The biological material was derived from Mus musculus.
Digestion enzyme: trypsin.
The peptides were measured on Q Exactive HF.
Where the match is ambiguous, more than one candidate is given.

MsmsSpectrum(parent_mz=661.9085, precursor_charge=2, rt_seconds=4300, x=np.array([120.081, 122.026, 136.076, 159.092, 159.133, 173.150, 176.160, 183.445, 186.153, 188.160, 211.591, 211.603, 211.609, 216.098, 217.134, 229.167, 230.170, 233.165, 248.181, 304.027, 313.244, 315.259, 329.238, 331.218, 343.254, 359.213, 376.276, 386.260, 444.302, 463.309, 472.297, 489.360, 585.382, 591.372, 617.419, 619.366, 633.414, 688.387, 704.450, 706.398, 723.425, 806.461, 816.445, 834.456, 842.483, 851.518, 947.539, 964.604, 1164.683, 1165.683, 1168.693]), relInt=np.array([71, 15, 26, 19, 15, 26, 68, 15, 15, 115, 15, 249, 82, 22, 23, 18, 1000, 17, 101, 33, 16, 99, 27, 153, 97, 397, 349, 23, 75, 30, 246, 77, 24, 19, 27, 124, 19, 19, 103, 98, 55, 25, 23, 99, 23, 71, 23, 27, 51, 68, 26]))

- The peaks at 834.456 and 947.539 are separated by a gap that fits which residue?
  Peak-to-peak difference 113.083; matches leucine or isoleucine (L/I), residue mass 113.084.

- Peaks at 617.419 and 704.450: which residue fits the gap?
  The two peaks differ by 87.031; this matches serine (S), residue mass 87.032.

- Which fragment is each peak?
  230.170 [tag ion]; 359.213 [b1]; 376.276 [y1]; 472.297 [b2]; 331.218 [a1]; 619.366 [b3]; 704.450 [y4]; 834.456 [b5]; 706.398 [b4]; 489.360 [y2]; 444.302 [a2]; 851.518 [y5]; 120.081 [immonium F]; 617.419 [y3]; 964.604 [y6]; 806.461 [a5]; 816.445 [b5-H2O]; 947.539 [b6]; 216.098 [internal SQ]; 688.387 [b4-H2O]; 591.372 [a3]

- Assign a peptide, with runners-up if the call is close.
    (+229.16)-ELFSQIK(+229.16) [0.99]

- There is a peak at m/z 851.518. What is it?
  The ion y5 accounts for m/z 851.518: the last 5 residues (FSQIK), charge 1+.